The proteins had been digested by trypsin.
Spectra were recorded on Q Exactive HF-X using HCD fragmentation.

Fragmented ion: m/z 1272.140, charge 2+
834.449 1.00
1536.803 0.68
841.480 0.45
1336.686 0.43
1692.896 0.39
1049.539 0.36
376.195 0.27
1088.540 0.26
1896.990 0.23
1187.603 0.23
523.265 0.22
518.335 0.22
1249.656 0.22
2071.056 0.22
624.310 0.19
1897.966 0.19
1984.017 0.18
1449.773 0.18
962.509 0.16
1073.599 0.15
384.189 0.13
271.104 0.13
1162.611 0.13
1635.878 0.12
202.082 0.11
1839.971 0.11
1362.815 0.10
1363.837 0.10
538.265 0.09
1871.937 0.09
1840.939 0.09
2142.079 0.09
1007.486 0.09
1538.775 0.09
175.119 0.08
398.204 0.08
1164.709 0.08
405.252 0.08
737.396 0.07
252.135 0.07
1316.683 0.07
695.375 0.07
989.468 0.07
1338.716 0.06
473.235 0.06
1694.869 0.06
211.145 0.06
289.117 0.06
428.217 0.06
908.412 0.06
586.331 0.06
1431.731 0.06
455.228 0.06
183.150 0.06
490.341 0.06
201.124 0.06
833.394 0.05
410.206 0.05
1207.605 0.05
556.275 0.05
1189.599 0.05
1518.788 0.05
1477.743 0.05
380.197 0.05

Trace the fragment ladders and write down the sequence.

The 2+ precursor at m/z 1272.140 corresponds to a neutral mass of 2542.265 Da.

y series, reading in from the C-terminus, initial value water plus a proton (19.018):
y1 175.119: +156.101 = R
y? 376.195: +201.076 = a gap consistent with N + S
y? 523.265: +147.070 = F
y? 624.310: +101.045 = T
y? 737.396: +113.086 = L/I
y? 834.449: +97.053 = P
y? 962.509: +128.060 = Q
y? 1049.539: +87.030 = S
y? 1162.611: +113.072 = L/I
y? 1249.656: +87.045 = S
y? 1336.686: +87.030 = S
y? 1449.773: +113.087 = L/I
y? 1536.803: +87.030 = S
y? 1635.878: +99.075 = V
y? 1692.896: +57.018 = G
y? 1839.971: +147.075 = F
y? 1896.990: +57.019 = G
y? 1984.017: +87.027 = S
y? 2071.056: +87.039 = S
y? 2142.079: +71.023 = A
Between the last y ion and the whole peptide (MH+): 401.19 = a stretch of undetermined residues

For the b series, read from the N-terminus and start from a proton (1.007):
b2 202.082: +201.075 = a gap consistent with N + S
b3 289.117: +87.035 = S
b5 473.235: +184.118 = a gap consistent with A + L/I
b? 908.412: +435.177 = a stretch of undetermined residues
b? 1007.486: +99.074 = V
b? 1207.605: +200.119 = a gap consistent with L/I + S, or T + V

Across the two ladders, b 289.117 to the complement of y 2142.079: 113.08 = L/I

Together the steps give [gap 201.075]SLASSGFGVSLSSLSQPLTF[gap 201.076]R, with each open stretch written as its mass. L is written for L/I.

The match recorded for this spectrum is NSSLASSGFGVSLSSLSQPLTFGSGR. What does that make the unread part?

Gap 201.075 -> NS (201.075)
Gap 201.076 -> GSG (201.075)
The peptide's calculated mass is 2542.266 Da.

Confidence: very strong
Peaks accounted for:
| m/z | ion |
|---|---|
| 175.12 | y1 |
| 183.15 | int. PL-CO |
| 201.12 | int. SL |
| 202.08 | b2 |
| 211.15 | int. PL |
| 271.10 | b3-H2O |
| 289.12 | b3 |
| 376.20 | y4 |
| 384.19 | b4-H2O |
| 455.23 | b5-H2O |
| 473.24 | b5 |
| 523.27 | y5 |
| 624.31 | y6 |
| 737.40 | y7 |
| 834.45 | y8 |
| 908.41 | b10 |
| 962.51 | y9 |
| 989.47 | b11-H2O |
| 1007.49 | b11 |
| 1049.54 | y10 |
| 1162.61 | y11 |
| 1189.60 | b13-H2O |
| 1207.61 | b13 |
| 1249.66 | y12 |
| 1336.69 | y13 |
| 1449.77 | y14 |
| 1518.79 | y15-H2O |
| 1536.80 | y15 |
| 1635.88 | y16 |
| 1692.90 | y17 |
| 1839.97 | y18 |
| 1896.99 | y19 |
| 1984.02 | y20 |
| 2071.06 | y21 |
| 2142.08 | y22 |